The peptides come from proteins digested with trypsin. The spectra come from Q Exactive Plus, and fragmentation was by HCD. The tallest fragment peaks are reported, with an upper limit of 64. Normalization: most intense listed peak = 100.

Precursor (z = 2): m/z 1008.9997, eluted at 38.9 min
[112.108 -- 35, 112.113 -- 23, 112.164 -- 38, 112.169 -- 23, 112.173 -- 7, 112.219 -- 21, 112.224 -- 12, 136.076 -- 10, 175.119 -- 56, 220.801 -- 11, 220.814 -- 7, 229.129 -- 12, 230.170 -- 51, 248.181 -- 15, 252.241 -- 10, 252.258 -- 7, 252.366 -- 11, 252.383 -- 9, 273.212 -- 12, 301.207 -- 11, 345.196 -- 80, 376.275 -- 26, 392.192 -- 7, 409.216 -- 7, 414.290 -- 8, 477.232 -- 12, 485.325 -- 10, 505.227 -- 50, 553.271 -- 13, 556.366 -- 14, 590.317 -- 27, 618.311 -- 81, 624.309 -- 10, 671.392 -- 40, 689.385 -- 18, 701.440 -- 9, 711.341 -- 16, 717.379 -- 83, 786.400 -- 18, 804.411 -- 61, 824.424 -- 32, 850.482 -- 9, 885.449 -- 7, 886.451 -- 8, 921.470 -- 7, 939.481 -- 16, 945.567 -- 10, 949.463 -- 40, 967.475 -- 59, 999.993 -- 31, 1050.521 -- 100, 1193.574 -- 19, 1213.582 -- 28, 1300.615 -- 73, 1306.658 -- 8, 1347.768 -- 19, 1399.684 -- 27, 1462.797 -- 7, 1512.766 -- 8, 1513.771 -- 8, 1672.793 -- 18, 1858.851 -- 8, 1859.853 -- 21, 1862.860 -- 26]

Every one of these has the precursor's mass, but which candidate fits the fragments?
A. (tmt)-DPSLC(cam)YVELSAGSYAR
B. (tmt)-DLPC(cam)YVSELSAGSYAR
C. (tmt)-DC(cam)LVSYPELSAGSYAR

C, (tmt)-DC(cam)LVSYPELSAGSYAR. Looking at matched b and y ions, we get 11 for A, 11 for B and 21 for C.

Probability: 99%
Explained peaks:
ion	m/z
Imm-Y	136.076
y1	175.119
y2-NH3	229.129
cleaved tag	230.170
b1	345.196
y3-NH3	392.192
y3	409.216
y9 2+	477.232
b2	505.227
y5	553.271
a3	590.317
b3	618.311
y6	624.309
a4	689.385
y7	711.341
b4	717.379
b5-H2O	786.400
b5	804.411
y8	824.424
a6	939.481
b6-H2O	949.463
b6	967.475
p-H2O 2+	999.993
y10	1050.521
b8	1193.574
y11	1213.582
y12	1300.615
b9	1306.658
y13	1399.684
y14	1512.766
y14 13C	1513.771
y15	1672.793